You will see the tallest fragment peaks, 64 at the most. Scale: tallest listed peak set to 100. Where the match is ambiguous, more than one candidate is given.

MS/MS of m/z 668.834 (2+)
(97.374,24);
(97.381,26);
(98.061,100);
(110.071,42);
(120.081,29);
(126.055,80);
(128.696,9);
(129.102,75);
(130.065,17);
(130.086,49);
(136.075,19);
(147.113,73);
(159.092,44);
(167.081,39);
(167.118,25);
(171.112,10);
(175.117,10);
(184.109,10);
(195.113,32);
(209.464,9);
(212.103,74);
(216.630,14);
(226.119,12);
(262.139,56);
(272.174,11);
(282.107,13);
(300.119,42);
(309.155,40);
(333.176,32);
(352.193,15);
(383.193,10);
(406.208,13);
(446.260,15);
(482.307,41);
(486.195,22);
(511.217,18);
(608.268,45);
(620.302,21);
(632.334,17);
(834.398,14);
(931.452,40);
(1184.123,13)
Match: PPPNPSDWLADK - 99%
Calculated mass: 1335.6459 Da; Cleavages seen: 9 of 11; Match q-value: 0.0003; Source protein: Dynein axonemal heavy chain 7 (CHLRE_05g244250v5, A0A2K3DSC5); Protein positions: 3593-3604; Organism: Chlamydomonas reinhardtii; Peptide ends: one end was not made by the enzyme; Residues whose order the peaks leave open: P3-N4, S6-D7
Interpreted peaks:
y1-H2O 129.10
y1-NH3 130.09
y1 147.11
imm(W) 159.09
a2 167.12
b2 195.11
y2 262.14
int. PSD-H2O 282.11
int. PSD 300.12
int. PPN 309.16
y3 333.18
b4 406.21
y4 446.26
int. PSDW 486.20
int. PNPSD 511.22
int. PPNPSD 608.27
y11^2+ 620.30
y5 632.33
y7 834.40
y8 931.45

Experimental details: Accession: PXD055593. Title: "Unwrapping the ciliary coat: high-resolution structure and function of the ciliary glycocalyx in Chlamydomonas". The material is from Chlamydomonas reinhardtii. The enzyme used for digestion was trypsin. Measured on Q Exactive HF (HCD).